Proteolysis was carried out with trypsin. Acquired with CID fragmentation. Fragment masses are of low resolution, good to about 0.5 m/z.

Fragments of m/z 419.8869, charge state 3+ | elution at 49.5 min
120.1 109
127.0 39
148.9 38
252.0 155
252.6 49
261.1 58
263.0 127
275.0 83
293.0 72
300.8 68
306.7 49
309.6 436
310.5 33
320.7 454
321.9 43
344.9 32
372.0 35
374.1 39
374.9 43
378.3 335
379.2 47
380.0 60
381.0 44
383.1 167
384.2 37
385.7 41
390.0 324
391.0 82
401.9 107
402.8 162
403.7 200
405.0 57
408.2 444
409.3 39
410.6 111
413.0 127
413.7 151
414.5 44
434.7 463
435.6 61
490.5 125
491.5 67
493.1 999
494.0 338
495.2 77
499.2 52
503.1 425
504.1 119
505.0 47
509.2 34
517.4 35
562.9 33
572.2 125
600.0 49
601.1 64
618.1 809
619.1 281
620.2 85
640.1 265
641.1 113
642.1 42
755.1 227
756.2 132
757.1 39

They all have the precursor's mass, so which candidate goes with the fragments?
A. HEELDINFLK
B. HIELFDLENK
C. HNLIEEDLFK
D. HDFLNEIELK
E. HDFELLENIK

B.

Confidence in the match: almost certain, 99%
Explained peaks:
y4^2+	252.0
y2	261.1
y5^2+	309.6
b5^2+	320.7
y3-H2O	372.0
b6^2+	378.3
b3	380.0
y6^2+	383.1
y3	390.0
y3 iso1	391.0
precursor-H2O^3+	413.7
b7^2+	434.7
b4	493.1
b4 iso1	494.0
b8^2+	499.2
y4	503.1
y5	618.1
y5 iso1	619.1
b5	640.1
b5 iso1	641.1
b6	755.1
b6 iso1	756.2